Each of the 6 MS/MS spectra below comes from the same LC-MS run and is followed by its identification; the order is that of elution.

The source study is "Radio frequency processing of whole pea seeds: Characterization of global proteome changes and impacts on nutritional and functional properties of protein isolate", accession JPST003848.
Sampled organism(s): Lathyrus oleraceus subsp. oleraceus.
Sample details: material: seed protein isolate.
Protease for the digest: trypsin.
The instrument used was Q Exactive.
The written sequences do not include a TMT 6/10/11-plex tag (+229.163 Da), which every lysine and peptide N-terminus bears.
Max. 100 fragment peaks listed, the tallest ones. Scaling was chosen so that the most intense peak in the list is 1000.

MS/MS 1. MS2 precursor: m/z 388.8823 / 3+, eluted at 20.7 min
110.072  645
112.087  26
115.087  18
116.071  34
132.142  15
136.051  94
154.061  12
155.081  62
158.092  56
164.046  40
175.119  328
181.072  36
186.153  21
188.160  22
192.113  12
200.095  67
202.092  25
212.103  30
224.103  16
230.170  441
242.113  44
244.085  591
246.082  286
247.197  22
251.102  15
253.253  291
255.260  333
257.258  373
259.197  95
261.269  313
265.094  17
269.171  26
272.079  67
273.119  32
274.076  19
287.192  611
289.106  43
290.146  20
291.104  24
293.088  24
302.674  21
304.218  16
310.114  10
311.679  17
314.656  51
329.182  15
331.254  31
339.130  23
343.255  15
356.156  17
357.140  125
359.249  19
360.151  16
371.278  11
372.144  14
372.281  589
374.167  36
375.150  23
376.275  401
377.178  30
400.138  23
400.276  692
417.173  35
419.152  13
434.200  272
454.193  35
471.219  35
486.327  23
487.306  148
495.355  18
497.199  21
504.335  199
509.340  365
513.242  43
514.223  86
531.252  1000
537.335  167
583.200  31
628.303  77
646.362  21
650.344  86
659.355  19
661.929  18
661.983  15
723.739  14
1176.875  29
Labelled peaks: y1 = 175.119; y2 = 290.146; y3 = 377.178; y4 = 434.200; y5 = 531.252; y6 = 628.303; y6²⁺ = 314.656; b1 = 287.192; b2 = 400.276; b3 = 537.335; b3²⁺ = 269.171; y1-NH3 = 158.092; y2-NH3 = 273.119; y3-NH3 = 360.151; y4-NH3 = 417.173; y5-H2O = 513.242; y5-NH3 = 514.223; a1 = 259.197; a2 = 372.281; a3 = 509.340; internal-PG = 155.081; internal-PGS-H2O = 224.103; internal-PGS = 242.113; internal-PGSD = 357.140; internal-PPGSD = 454.193; H immonium = 110.072; R-NH3 immonium = 112.087; whole tag = 230.170
Suggested sequence: GLHPPGSDR
ID confidence: 99%
Explained intensity: 59% | Order not shown by the fragments: none

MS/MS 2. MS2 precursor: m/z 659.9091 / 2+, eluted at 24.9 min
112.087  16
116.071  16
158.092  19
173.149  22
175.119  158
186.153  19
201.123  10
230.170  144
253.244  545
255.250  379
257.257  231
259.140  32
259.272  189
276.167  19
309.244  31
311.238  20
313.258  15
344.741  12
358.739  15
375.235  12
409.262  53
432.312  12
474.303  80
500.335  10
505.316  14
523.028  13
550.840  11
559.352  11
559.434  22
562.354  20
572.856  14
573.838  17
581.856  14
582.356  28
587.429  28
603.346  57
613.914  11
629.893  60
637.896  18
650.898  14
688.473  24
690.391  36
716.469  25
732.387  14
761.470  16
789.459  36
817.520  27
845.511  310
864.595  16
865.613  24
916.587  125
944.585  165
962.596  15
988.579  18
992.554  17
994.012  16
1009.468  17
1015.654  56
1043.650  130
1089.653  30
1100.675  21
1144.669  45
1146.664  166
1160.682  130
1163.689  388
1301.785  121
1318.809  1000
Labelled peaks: y1 = 175.119; y2 = 276.167; y3 = 375.235; y4 = 474.303; y5 = 603.346; y6 = 732.387; b1 = 587.429; b2 = 716.469; b3 = 845.511; b4 = 944.585; b5 = 1043.650; b6²⁺ = 572.856; y1-NH3 = 158.092; y2-NH3 = 259.140; a1 = 559.434; a2 = 688.473; a3 = 817.520; a4 = 916.587; a5 = 1015.654; precursor-H2O²⁺ = 650.898; precursor = 1318.809; R-NH3 immonium = 112.087; whole tag = 230.170
Suggested sequence: KEEVVTR
ID confidence: 99%
Explained intensity: 46% | Order not shown by the fragments: none

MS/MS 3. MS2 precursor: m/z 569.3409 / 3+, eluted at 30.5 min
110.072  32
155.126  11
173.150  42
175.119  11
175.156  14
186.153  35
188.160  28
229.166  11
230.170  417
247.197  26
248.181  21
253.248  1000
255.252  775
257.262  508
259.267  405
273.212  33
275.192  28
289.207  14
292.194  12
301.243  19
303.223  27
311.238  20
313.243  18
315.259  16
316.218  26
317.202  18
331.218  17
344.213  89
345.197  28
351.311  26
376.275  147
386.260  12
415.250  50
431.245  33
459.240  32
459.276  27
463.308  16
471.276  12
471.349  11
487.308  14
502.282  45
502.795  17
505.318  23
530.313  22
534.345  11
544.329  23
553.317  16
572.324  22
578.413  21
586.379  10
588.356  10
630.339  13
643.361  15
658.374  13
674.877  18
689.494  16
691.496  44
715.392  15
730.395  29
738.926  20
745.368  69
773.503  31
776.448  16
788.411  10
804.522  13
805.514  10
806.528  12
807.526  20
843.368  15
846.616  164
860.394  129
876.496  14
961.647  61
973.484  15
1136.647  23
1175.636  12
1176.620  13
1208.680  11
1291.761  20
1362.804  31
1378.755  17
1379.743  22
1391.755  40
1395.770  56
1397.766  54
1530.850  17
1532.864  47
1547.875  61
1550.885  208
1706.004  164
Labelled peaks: y1 = 376.275; y3 = 846.616; y4 = 961.647; y7 = 1291.761; y8 = 1362.804; b1 = 344.213; b2 = 415.250; b3 = 502.282; b4 = 630.339; b5 = 745.368; b6 = 860.394; b7 = 973.484; b6-NH3 = 843.368; a1 = 316.218; precursor = 1706.004; whole tag = 230.170
Suggested sequence: NASQDDLKK
ID confidence: 90%
Explained intensity: 25% | From protein: Uncharacterized protein (KIW84_075518, A0A9D4VVK0) | Location: 23-31 | Order not shown by the fragments: none

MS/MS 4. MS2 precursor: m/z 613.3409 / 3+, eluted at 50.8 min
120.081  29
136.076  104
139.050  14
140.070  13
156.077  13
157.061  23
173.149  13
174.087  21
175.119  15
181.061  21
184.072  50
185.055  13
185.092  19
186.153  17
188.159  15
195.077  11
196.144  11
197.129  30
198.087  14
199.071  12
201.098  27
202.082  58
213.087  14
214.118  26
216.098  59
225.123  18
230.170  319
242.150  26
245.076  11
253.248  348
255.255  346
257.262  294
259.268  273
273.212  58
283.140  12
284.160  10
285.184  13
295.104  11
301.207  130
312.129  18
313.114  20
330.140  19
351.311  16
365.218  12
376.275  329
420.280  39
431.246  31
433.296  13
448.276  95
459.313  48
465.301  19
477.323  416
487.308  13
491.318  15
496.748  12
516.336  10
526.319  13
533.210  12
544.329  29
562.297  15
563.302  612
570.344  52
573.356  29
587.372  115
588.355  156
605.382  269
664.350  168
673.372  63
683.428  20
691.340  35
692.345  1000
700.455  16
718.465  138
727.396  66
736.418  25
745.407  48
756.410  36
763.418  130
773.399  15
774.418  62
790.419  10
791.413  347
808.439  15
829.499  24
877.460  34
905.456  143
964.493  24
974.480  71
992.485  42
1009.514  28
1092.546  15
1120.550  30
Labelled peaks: y1 = 376.275; y2 = 477.323; y3 = 605.382; y4 = 718.465; b1 = 301.207; b2 = 448.276; b3 = 563.302; b4 = 692.345; b5 = 791.413; b6 = 905.456; b7 = 992.485; b8 = 1120.550; y2-H2O = 459.313; y3-H2O = 587.372; y3-NH3 = 588.355; y4-H2O = 700.455; y5-NH3 = 829.499; b5-H2O = 773.399; b7-H2O = 974.480; a1 = 273.212; a2 = 420.280; a4 = 664.350; a5 = 763.418; a6 = 877.460; a7 = 964.493; a8 = 1092.546; internal-NS-CO = 174.087; internal-NS-H2O = 184.072; internal-SQ-H2O = 198.087; internal-NS = 202.082; internal-VN = 214.118; internal-SQ = 216.098; internal-QL = 242.150; internal-DE = 245.076; internal-NSQ-H2O = 312.129; internal-NSQ = 330.140; F immonium = 120.081; whole tag = 230.170
Suggested sequence: AFDEVNSQLQTK
ID confidence: 99%
Explained intensity: 68% | Order not shown by the fragments: none

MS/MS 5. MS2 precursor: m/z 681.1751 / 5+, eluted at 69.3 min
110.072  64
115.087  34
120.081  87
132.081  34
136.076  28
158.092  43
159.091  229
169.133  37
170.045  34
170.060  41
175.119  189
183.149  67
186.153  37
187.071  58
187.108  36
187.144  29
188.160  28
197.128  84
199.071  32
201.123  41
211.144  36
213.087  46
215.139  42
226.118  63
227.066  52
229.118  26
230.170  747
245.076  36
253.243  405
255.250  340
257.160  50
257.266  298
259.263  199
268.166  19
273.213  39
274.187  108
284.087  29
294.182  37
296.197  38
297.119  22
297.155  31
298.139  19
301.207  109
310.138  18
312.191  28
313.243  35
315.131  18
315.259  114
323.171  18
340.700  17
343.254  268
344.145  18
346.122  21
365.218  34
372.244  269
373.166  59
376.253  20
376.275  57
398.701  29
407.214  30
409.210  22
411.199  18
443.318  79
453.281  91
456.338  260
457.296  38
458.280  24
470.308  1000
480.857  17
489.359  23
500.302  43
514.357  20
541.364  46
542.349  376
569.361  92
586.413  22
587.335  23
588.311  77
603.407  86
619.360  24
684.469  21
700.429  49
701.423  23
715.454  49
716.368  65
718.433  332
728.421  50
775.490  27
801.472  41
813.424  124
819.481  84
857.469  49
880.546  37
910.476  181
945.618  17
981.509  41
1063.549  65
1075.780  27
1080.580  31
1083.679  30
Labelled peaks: y1 = 175.119; y2 = 274.187; y5 = 588.311; y6 = 716.368; y7 = 813.424; y7²⁺ = 407.214; y8 = 910.476; y9 = 981.509; y10 = 1080.580; b1 = 301.207; b2 = 372.244; b4 = 542.349; b5 = 728.421; b6 = 857.469; y1-NH3 = 158.092; y2-NH3 = 257.160; y7-NH3²⁺ = 398.701; y10-NH3 = 1063.549; a1 = 273.213; a3 = 443.318; a4 = 514.357; a5 = 700.429; internal-VAP = 268.166; internal-PLT-H2O = 294.182; internal-ANE-H2O = 297.119; internal-PQA = 297.155; internal-PLT = 312.191; internal-ANE = 315.131; internal-PPQ = 323.171; internal-EDV = 344.145; internal-VAPP = 365.218; internal-PQAN = 411.199; internal-PNK = 569.361; internal-PNKPLT = 880.546; W immonium = 159.091; whole tag = 230.170
Suggested sequence: AAVAWEPNKPLTIEDVEVAPPQANEVR
ID confidence: 99%
Explained intensity: 39% | Order not shown by the fragments: V3-A4, P7-E17, A23-E25

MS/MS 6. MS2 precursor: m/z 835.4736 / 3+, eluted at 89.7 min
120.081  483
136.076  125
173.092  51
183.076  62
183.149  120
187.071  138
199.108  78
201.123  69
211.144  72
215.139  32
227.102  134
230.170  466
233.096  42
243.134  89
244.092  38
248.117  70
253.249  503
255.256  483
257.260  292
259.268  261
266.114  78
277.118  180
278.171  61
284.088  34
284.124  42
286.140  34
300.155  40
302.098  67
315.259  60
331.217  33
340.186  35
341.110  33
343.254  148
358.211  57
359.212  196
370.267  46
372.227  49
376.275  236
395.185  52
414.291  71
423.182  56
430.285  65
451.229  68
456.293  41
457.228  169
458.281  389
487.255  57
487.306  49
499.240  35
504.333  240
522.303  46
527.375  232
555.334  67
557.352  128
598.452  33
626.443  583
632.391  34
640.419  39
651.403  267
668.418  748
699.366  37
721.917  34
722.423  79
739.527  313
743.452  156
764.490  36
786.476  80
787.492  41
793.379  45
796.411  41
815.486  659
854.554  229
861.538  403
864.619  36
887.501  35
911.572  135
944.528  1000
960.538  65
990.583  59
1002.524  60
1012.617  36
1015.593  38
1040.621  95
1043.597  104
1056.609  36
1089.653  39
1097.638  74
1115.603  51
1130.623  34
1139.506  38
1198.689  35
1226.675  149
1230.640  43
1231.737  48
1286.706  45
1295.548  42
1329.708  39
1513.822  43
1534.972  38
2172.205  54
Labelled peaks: y1 = 376.275; y2 = 504.333; y3 = 651.403; y4 = 764.490; y5 = 861.538; y6 = 990.583; y7 = 1089.653; b1 = 359.212; b2 = 458.281; b3 = 555.334; b4 = 668.418; b5 = 815.486; b6 = 944.528; b7 = 1043.597; y2-NH3 = 487.306; a1 = 331.217; a2 = 430.285; a4 = 640.419; a5 = 787.492; internal-VEA = 300.155; internal-EPI = 340.186; internal-PLF = 358.211; internal-PLFE = 487.255; F immonium = 120.081; whole tag = 230.170
Suggested sequence: EVPLFEVEATAVEPIFQK
ID confidence: 99%
Explained intensity: 44% | From protein: DUF7906 domain-containing protein (KIW84_040843, A0A9D5AQQ6) | Location: 156-173 | Order not shown by the fragments: E8-A11